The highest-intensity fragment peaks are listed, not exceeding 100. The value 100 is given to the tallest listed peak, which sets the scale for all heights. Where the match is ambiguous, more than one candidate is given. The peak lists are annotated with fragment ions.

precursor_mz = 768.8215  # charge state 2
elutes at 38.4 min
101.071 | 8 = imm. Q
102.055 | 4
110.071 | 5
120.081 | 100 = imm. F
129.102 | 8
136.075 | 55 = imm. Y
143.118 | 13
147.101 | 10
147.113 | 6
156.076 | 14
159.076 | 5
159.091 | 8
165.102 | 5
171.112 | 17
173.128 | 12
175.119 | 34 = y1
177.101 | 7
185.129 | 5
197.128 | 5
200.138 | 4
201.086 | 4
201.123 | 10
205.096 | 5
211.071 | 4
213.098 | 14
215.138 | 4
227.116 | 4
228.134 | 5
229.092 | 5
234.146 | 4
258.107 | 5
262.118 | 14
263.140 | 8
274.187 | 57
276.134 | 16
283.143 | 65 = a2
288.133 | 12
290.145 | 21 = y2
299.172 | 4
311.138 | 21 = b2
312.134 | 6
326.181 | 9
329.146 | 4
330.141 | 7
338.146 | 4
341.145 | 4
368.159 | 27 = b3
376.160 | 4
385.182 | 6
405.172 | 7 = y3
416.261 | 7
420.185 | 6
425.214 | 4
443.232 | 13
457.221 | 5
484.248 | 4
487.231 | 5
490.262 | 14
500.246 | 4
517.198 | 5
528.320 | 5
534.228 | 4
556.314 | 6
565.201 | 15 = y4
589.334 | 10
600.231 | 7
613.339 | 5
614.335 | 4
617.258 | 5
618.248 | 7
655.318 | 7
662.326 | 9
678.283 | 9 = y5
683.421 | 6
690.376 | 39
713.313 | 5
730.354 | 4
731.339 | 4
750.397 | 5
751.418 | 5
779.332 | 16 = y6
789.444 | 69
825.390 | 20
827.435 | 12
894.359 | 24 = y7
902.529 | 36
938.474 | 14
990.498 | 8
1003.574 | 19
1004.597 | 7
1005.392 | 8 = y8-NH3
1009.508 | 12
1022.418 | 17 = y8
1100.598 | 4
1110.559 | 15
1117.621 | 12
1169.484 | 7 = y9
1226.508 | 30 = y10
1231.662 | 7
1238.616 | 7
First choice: FYGFQDTLC[Carbamidomethyl]DDR (confidence 0.99)
PTMs: carbamidomethylation on C9
Chemical formula: C67H93N17O23S
Calculated monoisotopic mass: 1535.6351 Da
Explained intensity: 37%
Cleavages seen: 10 of 11
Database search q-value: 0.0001
Order not fixed by the main ion series: F1-Y2

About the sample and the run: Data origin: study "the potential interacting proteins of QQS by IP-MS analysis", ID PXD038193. Organism(s): Arabidopsis thaliana. Conditions of this sample: material: anthers; time: flower stage 12-15; genotype: QQS overexpression (35S:QQS-GFP); extract: anti-GFP immunoprecipitation. Peptides were generated by digestion with trypsin. Instrument used: LTQ. Fragmentation used: HCD.